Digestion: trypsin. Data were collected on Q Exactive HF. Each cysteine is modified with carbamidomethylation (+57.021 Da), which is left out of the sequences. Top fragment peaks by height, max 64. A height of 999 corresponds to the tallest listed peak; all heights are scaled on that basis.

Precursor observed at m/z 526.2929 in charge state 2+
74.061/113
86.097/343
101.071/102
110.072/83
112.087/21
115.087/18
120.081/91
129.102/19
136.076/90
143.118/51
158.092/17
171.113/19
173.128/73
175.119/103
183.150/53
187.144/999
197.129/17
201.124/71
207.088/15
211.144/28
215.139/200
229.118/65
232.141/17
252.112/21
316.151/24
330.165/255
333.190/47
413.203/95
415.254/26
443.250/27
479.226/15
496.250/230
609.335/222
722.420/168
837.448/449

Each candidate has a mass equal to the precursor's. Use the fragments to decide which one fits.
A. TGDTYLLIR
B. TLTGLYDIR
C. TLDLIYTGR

The answer is C, TLDLIYTGR.

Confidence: 0.99
Peak identities: 175.119 [y1]; 232.141 [y2]; 333.190 [y3]; 496.250 [y4]; 609.335 [y5]; 722.420 [y6]; 837.448 [y7]; 215.139 [b2]; 330.165 [b3]; 443.250 [b4]; 158.092 [y1-NH3]; 479.226 [y4-NH3]; 197.129 [b2-H2O]; 74.061 [a1]; 187.144 [a2]; 415.254 [a4]; 201.124 [internal-LD-CO]; 229.118 [internal-LD]; 86.097 [immonium L/I]; 112.087 [immonium R-NH3]; 136.076 [immonium Y]